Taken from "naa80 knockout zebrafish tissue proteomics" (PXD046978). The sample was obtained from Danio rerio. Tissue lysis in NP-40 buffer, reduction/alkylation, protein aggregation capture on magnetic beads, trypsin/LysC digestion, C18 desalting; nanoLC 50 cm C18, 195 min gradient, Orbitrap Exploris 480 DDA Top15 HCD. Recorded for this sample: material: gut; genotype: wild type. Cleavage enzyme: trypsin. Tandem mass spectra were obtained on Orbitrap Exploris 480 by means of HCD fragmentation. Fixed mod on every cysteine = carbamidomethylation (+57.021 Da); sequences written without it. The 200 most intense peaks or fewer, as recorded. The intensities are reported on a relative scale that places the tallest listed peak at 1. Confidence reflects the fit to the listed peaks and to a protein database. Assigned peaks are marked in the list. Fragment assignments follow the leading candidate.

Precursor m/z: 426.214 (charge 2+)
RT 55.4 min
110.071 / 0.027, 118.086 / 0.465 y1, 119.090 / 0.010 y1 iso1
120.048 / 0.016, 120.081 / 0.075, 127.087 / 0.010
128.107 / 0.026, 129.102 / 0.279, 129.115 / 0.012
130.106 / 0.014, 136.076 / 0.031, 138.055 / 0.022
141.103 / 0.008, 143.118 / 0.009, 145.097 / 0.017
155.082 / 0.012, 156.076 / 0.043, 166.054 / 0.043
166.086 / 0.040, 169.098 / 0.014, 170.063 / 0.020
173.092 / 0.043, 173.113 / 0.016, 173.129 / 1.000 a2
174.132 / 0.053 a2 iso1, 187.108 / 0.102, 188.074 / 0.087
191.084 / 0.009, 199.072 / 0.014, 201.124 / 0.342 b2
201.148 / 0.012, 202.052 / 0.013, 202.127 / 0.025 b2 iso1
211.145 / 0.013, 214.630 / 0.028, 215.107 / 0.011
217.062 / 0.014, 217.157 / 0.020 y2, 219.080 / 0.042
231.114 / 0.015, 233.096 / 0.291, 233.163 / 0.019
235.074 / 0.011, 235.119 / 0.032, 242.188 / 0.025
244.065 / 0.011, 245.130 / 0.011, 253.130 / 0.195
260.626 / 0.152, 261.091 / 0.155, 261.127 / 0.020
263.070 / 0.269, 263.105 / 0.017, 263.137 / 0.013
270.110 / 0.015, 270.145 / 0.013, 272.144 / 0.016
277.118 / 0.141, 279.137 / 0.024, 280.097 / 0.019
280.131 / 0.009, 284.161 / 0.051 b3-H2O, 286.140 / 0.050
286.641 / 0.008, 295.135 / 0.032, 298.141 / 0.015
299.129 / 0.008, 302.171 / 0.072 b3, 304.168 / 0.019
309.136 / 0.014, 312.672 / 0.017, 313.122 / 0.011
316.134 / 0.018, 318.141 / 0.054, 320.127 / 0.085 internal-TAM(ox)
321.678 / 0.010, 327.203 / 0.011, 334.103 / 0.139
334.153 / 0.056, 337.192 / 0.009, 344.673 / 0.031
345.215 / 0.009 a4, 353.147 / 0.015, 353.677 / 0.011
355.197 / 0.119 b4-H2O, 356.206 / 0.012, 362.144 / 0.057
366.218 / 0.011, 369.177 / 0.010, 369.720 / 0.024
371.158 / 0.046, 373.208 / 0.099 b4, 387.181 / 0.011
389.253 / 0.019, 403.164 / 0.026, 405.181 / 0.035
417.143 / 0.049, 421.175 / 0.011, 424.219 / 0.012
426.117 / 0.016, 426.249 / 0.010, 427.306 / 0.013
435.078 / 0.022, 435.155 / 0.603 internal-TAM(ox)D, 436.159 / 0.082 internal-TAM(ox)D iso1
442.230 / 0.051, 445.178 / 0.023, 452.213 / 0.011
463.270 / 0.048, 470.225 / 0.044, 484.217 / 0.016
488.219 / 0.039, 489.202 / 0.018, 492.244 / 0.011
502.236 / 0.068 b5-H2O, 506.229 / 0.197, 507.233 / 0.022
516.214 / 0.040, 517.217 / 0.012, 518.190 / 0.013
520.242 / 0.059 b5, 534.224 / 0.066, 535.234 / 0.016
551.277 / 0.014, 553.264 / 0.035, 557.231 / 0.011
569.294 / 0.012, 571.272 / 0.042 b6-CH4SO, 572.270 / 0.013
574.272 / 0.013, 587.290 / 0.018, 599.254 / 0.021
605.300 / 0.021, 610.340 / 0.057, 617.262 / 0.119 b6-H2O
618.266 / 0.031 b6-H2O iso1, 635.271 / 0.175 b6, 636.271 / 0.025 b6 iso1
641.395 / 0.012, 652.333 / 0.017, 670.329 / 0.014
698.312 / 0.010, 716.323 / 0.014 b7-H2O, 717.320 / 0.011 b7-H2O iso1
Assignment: TVTAM(ox)DVV
Chance of being right: 0.99
Calculated mass: 850.4106 Da
Cleavages seen: 6 of 7
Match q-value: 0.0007